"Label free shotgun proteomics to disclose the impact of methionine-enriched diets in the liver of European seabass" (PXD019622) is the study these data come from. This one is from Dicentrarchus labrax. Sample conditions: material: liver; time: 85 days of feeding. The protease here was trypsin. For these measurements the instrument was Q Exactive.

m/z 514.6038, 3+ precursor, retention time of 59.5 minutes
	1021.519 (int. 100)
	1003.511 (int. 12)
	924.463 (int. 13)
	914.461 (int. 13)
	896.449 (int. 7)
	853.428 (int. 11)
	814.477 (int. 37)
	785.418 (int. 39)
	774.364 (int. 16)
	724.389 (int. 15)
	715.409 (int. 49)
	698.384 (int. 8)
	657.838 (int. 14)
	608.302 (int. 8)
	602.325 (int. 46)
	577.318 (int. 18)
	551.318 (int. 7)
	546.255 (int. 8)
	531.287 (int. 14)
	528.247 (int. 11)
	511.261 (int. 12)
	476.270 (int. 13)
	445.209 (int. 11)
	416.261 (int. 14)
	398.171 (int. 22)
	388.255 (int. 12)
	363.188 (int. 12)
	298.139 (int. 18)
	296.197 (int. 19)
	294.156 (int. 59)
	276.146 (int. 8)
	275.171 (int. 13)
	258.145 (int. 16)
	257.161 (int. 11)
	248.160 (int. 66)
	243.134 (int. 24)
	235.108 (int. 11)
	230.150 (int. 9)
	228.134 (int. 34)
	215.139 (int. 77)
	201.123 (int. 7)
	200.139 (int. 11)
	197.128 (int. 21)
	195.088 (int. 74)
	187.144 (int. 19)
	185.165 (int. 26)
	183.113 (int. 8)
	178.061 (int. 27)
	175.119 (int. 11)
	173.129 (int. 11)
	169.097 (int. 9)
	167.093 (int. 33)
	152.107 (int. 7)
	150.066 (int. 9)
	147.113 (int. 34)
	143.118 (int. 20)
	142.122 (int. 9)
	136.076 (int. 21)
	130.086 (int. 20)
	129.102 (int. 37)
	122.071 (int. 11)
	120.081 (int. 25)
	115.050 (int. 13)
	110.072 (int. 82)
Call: GGLVGHPAEFTIDTK
Posterior probability: 99%
Runners-up: none in contention
Mods: none
Formula: C69H108N18O22
Monoisotopic mass: 1540.7886 Da
Bond coverage: 12 of 14
Measured neutral mass: 1540.790 Da
Order not fixed by the main ion series: G5-H6
Peak assignments: 110.072 (immonium H), 115.050 (b2), 120.081 (immonium F), 129.102 (y1-H2O), 130.086 (y1-NH3), 147.113 (y1), 200.139 (a3), 228.134 (b3), 230.150 (y2-H2O), 248.160 (y2), 294.156 (int. VGH), 298.139 (int. PAE), 363.188 (y3), 445.209 (int. PAEF), 476.270 (y4), 511.261 (y9²⁺), 546.255 (int. PAEFT), 577.318 (y5), 608.302 (y11²⁺), 657.838 (y12²⁺), 724.389 (y6), 853.428 (y7), 924.463 (y8), 1003.511 (y9-H2O), 1021.519 (y9)
Further peaks fit a co-eluting peptide: LESFYIQK, 2+, precursor 514.28. Ions: 243.134 (b2), 275.171 (y2), 388.255 (y3), 551.318 (y4), 698.384 (y5), 785.418 (y6), 914.461 (y7)